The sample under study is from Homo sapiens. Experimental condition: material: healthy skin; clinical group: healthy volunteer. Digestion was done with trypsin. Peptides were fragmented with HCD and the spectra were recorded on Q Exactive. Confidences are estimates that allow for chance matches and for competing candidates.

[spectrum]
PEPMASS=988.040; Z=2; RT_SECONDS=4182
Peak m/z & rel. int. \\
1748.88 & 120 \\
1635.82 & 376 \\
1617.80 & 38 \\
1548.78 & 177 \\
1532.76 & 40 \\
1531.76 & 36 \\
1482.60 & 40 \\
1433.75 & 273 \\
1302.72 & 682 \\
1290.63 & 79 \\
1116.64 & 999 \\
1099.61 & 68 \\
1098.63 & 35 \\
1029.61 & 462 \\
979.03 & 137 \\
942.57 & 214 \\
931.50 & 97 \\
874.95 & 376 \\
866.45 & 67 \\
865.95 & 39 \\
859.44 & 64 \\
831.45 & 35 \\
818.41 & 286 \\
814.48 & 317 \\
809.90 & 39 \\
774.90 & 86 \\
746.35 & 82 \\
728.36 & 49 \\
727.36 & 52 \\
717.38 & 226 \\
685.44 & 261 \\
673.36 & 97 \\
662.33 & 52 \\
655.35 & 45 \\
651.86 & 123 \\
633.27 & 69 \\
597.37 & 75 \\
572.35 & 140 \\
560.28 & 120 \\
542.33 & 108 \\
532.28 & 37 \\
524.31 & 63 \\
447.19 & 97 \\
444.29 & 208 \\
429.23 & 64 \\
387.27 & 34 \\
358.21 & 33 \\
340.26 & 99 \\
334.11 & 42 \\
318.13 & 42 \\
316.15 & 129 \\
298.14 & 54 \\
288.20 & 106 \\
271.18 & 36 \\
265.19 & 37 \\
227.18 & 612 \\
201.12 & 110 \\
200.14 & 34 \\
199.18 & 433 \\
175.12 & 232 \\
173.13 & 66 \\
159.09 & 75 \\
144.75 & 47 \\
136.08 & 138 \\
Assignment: LLLSDMWSSKELQGVLR (prob. 99%)
Modified residues: none | Calculated monoisotopic mass: 1974.0608 Da | Protein match: Plakophilin-1 (PKP1, Q13835) | Organism: Homo sapiens | Stretches of unproven order: none
Identified fragments:
ion	m/z
y1	175.12
y2	288.20
y3	387.27
y4	444.29
y5	572.35
y6	685.44
y7	814.48
y8	942.57
y9	1029.61
y10	1116.64
y11	1302.72
y11^2	651.86
y12	1433.75
y12^2	717.38
y13	1548.78
y13^2	774.90
y14	1635.82
y14^2	818.41
y15	1748.88
y15^2	874.95
y16^2	931.50
b2	227.18
b3	340.26
b6	673.36
b7	859.44
b11	1290.63
y2-NH3	271.18
y10-H2O	1098.63
y10-NH3	1099.61
y14-H2O	1617.80
y14-NH3^2	809.90
y15-H2O^2	865.95
y15-NH3^2	866.45
b5-H2O	524.31
b6-H2O	655.35
a2	199.18
a7	831.45
parent-H2O^2	979.03
internal-LS-CO	173.13
internal-LS	201.12
internal-LSD-H2O	298.14
internal-LSD	316.15
internal-MW	318.13
internal-SDM	334.11
internal-LLSD	429.23
internal-LSDM	447.19
immonium W	159.09